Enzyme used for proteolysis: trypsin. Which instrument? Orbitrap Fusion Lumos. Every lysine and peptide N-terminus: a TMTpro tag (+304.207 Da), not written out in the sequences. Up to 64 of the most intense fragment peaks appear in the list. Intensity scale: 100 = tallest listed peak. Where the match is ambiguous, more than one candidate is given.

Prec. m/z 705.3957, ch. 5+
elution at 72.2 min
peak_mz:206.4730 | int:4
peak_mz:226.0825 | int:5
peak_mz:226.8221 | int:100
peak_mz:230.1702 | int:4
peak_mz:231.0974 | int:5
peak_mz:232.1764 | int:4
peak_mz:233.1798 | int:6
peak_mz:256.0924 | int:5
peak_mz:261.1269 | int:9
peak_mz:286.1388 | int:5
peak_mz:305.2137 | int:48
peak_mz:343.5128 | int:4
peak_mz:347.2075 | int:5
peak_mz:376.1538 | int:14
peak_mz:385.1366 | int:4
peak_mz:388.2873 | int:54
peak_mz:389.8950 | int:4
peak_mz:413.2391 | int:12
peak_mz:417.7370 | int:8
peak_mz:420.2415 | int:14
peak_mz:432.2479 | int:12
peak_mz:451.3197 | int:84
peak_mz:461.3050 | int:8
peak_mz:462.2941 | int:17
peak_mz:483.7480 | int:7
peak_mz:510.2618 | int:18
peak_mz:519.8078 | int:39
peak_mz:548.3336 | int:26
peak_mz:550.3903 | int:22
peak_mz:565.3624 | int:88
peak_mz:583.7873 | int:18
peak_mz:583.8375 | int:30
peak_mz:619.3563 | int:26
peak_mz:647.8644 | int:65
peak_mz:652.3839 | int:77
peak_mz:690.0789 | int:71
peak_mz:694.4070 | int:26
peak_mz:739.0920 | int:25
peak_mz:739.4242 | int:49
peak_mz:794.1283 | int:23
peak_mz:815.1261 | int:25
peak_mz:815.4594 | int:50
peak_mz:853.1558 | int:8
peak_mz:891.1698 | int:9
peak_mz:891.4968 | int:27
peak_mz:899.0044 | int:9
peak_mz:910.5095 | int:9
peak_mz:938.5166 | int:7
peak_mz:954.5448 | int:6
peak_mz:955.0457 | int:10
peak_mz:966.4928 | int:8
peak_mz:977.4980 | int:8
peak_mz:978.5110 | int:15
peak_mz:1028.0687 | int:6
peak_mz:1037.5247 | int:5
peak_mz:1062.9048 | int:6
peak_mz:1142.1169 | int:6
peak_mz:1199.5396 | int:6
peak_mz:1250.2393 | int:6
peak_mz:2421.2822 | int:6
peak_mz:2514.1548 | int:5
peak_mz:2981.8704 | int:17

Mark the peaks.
{"231.0974": "int TE", "261.1269": "int IM[Oxidation]", "286.1388": "int GID", "305.2137": "cleaved tag", "376.1538": "int M[Oxidation]ID", "417.7370": "y5-H2O^2", "420.2415": "b1", "451.3197": "y1", "462.2941": "b3^2", "519.8078": "b4^2", "548.3336": "y2-NH3", "565.3624": "y2", "583.8375": "b5^2", "619.3563": "b6^2", "647.8644": "b7^2", "652.3839": "b10^3", "690.0789": "b11^3", "694.4070": "y3", "739.0920": "b12^3", "739.4242": "b12^3 13C", "815.1261": "b14^3", "815.4594": "b14^3 13C", "891.1698": "b16^3"}

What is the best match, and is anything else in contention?
DAKDQAGIDKIM[Oxidation]IDLDGTENK (prob. 99%)

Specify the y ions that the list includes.
y1, y2 and y3.

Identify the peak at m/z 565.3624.
The peak at m/z 565.3624 is assigned to y2, which represents the last 2 residues (NK), charge 1+.

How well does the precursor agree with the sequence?
Since the calculated m/z is 705.3951, the error works out to +0.8 ppm.

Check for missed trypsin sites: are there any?
It contains 2, located after K3 and K10.